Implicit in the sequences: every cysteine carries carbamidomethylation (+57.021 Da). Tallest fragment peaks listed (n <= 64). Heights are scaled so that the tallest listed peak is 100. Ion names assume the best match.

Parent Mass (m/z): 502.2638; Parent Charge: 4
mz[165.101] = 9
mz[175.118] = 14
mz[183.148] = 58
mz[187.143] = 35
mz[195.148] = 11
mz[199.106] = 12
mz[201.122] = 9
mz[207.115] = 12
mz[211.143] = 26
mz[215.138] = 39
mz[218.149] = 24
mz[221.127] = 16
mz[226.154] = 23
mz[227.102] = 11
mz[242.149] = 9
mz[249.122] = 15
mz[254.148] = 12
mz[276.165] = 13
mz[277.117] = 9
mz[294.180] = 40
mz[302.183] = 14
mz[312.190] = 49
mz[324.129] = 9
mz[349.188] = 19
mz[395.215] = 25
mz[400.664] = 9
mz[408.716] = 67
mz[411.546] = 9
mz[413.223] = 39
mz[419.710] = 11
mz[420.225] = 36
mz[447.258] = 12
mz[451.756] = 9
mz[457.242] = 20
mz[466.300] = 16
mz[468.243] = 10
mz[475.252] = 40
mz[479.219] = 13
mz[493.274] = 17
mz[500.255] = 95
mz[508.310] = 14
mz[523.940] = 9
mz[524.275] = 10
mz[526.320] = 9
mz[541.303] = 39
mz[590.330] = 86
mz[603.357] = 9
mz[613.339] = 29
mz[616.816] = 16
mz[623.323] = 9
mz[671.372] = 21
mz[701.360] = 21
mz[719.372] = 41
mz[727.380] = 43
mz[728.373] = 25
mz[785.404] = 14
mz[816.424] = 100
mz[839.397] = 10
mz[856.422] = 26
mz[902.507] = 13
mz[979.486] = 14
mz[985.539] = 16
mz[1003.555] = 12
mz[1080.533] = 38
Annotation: 175.118: y1, 276.165: y2, 413.223: y3, 207.115: y3²⁺, 500.255: y4, 613.339: y5, 727.380: y6, 856.422: y7, 254.148: b3, 466.300: b5, 603.357: b6, 302.183: b6²⁺, 395.215: b8²⁺, 902.507: b9, 451.756: b9²⁺, 1003.555: b10, 839.397: y7-NH3, 419.710: y7-H2O²⁺, 985.539: b10-H2O, 493.274: b10-H2O²⁺, 226.154: a3, 324.129: internal HAD
Putative peptide: GT[Dehydrated]LLVHADLTFENLSHTR (leaning, 75%); alternatively GTLLVHAD[Dehydrated]LTFENLSHTR (doubtful, 5%)
Precursor neutral mass: 2005.026 Da

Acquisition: Proteins were subjected to digestion with trypsin. Peptides were fragmented with HCD and the spectra were recorded on Orbitrap Fusion Lumos.